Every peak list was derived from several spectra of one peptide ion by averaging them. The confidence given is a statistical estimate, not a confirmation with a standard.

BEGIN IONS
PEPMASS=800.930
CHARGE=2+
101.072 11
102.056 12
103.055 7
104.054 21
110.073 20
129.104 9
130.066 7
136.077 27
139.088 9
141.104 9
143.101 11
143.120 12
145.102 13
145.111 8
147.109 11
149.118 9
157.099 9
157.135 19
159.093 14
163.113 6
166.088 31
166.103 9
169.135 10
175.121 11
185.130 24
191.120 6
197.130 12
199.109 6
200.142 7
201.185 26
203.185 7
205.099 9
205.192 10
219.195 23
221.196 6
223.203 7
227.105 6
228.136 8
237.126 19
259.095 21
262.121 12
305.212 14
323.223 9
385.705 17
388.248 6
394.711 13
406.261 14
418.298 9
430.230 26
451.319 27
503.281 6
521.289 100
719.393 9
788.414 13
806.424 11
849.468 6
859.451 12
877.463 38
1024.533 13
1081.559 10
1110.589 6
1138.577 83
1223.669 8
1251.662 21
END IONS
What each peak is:
166.088	y1
237.126	y2
406.261	b1
521.289	b2
719.393	b4
806.424	b5
877.463	b6
1024.533	b7
1081.559	b8
1138.577	b9
1251.662	b10
503.281	b2-H2O
788.414	b5-H2O
859.451	b6-H2O
849.468	a6
1110.589	a9
1223.669	a10
228.136	internal GGI
262.121	internal FGG
305.212	whole tag
Putative peptide: [iTRAQ8plex]-TDPTSAFGGIIAF
Reliability: very high
Other possibilities: none
Bonds covered: 11 of 12
Residues the ladder does not order: P3-T4

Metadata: This one is from Escherichia coli. Method used for fragmentation: HCD.